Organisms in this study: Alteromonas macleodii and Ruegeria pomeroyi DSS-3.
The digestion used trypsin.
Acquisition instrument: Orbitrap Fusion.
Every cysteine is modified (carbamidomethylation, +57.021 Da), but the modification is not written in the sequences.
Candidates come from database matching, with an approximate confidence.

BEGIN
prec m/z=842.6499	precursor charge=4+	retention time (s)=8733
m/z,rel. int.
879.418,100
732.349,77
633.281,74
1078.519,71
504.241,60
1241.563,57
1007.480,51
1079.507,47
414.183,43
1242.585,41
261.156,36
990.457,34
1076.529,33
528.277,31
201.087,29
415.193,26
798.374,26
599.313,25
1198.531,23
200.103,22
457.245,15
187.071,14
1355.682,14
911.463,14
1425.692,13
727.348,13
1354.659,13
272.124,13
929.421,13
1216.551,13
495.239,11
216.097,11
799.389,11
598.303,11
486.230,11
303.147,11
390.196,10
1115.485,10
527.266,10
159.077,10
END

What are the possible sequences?
LSQQAAGSADADTPMGQLAEALYAQFVENEGGK
Probability: 99%

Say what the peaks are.
159.077 [int. SA], 187.071 [int. AD], 200.103 [int. QA], 201.087 [int. AE], 216.097 [int. SQ], 261.156 [y3], 272.124 [int. AEA], 390.196 [y4], 415.193 [int. SQQA], 457.245 [b4], 486.230 [y5-H2O], 495.239 [y9-H2O 2+], 504.241 [y5], 527.266 [int. PMGQL], 528.277 [b5], 598.303 [int. PMGQLA], 599.313 [b6], 633.281 [y6], 732.349 [y7], 879.418 [y8], 929.421 [b10], 990.457 [y9-NH3], 1007.480 [y9], 1076.529 [y20 2+], 1078.519 [y10], 1115.485 [b12], 1198.531 [b13-H2O], 1216.551 [b13], 1241.563 [y11], 1354.659 [y12], 1425.692 [y13]

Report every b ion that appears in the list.
b4, b5, b6, b10, b12 and b13.

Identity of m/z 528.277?
m/z: 528.277 | Ion: b5 | Description: the first 5 residues (LSQQA), charge 1+

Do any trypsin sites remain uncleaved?
Missed sites: 0.